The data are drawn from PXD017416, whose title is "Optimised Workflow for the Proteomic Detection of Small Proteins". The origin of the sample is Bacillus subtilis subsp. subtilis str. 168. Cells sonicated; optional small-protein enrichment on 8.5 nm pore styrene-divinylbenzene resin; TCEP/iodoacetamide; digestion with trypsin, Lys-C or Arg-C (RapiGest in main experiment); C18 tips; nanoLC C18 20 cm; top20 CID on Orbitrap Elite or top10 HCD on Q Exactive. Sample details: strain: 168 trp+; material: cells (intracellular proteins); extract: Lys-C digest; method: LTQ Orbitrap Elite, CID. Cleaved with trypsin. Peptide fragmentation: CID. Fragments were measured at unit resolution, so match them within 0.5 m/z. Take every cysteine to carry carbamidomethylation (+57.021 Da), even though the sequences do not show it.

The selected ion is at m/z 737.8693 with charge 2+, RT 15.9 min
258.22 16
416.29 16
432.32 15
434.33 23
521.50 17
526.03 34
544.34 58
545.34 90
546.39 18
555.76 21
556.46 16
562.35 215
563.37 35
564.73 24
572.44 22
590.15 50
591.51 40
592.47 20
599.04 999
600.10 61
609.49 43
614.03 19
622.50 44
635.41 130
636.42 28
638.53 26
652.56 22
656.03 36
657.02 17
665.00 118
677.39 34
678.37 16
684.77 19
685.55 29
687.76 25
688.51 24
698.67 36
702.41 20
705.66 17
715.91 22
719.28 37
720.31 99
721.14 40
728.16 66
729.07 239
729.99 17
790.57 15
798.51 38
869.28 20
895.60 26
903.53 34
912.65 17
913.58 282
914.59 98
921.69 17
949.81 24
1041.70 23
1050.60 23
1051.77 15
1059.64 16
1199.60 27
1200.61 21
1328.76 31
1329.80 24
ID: YDHRILDQSAEK
Conf.: 99%
Mods: none
Calculated monoisotopic mass: 1473.7212 Da
Precursor mass error: +1.9 ppm
Explained intensity: 64%
Cleavage: one end was not made by the enzyme
Fragment matches: y10²⁺ at 599.04, b7 at 913.58, parent-H2O²⁺ at 729.07, y5 at 562.35, b11²⁺ at 665.00, b7+i at 914.59, y5-NH3 at 545.34, b6 at 798.51, y5+i at 563.37, y6 at 677.39, y8 at 903.53, b11 at 1328.76, b5 at 685.55, b10 at 1199.60, b7-H2O at 895.60, b11+i at 1329.80, y4 at 434.33, b4 at 572.44, b10+i at 1200.61, y5-NH3+i at 546.39, y6+i at 678.37